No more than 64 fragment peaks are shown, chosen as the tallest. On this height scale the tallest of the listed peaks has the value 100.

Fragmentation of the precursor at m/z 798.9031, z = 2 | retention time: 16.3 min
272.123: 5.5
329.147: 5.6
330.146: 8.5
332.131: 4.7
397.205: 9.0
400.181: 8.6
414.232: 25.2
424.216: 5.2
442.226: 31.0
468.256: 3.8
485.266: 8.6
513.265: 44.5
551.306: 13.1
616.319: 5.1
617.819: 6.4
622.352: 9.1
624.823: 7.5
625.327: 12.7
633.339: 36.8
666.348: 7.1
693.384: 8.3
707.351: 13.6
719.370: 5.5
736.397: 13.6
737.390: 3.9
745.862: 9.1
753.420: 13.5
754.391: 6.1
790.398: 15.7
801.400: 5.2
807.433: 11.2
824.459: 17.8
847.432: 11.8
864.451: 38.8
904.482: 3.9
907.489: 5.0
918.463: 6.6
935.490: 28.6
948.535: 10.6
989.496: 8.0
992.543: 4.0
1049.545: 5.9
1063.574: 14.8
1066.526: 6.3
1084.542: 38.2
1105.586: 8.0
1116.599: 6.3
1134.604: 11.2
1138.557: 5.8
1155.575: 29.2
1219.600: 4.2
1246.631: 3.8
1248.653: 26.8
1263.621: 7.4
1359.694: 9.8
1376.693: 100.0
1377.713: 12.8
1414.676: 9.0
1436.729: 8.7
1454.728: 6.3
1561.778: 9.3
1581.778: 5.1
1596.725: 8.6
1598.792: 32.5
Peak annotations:
y10: 1084.542
y11 +A: 1155.575
y14 +EGI: 1454.728
b3 +AAE: 272.123
b4 +G: 329.147
b5 +I: 442.226
b6 +A: 513.265
b10: 948.535
b11 +D: 1063.574
b12 +A: 1134.604
b13 +N: 1248.653
b13++: 624.823
b14 +Q: 1376.693
b15++ +M: 754.391
y3-NH3: 332.131
y10-H2O: 1066.526
y11-NH3: 1138.557
y14-H2O: 1436.729
b5-H2O: 424.216
b12-H2O: 1116.599
b13-NH3++: 616.319
b14-NH3: 1359.694
b15-NH3++: 745.862
a5: 414.232
a6: 485.266
p-NH3++: 790.398
internal-PLDA: 397.205
internal-PKPLDA: 622.352
Best candidate: AAEGIAPKPLDANQMA
Match confidence: 99%
Modifications: none
Monoisotopic mass: 1595.7977 Da
Share of listed intensity explained: 54%
Bond coverage: 11 of 15
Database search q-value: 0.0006
Measured neutral mass: 1595.792 Da
Order taken from the database: P7-L10

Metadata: Peptides were produced with trypsin as the protease. What were the spectra measured on? timsTOF Pro.